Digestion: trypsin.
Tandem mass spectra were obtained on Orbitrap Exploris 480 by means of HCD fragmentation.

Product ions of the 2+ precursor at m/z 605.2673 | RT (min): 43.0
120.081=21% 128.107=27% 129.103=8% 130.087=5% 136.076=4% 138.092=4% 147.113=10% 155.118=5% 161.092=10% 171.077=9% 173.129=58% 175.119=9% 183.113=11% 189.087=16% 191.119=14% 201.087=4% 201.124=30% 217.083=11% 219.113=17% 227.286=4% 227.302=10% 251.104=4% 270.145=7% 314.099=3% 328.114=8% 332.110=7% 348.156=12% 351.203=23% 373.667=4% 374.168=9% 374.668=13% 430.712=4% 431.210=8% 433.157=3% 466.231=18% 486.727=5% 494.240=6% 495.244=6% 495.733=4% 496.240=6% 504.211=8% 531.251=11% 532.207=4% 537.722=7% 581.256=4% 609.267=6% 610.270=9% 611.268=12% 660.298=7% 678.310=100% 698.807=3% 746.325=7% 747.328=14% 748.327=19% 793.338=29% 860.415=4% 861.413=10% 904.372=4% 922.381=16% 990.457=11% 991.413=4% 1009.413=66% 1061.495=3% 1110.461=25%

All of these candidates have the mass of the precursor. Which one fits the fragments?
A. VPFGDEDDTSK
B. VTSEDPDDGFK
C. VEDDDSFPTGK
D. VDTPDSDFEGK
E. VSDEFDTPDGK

B fits best. Matched b and y ions: 2 for A, 10 for B, 2 for C, 2 for D and 2 for E.

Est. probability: 99%
Fragment annotation:
* 120.081 = imm. F
* 129.103 = y(1)-H2O
* 130.087 = y(1)-NH3
* 147.113 = y(1)
* 161.092 = internal TS-CO
* 171.077 = internal TS-H2O
* 173.129 = a(2)
* 183.113 = b(2)-H2O
* 189.087 = internal TS
* 201.124 = b(2)
* 217.083 = internal SE
* 270.145 = b(3)-H2O
* 314.099 = internal SED-H2O
* 328.114 = internal DPD
* 332.110 = internal SED
* 351.203 = y(3)
* 433.157 = internal TSED
* 466.231 = y(4)
* 532.207 = internal PDDGF
* 581.256 = y(5)
* 611.268 = b(6)-H2O
* 660.298 = y(6)-H2O
* 678.310 = y(6)
* 793.338 = y(7)
* 904.372 = y(8)-H2O
* 922.381 = y(8)
* 1009.413 = y(9)
* 1110.461 = y(10)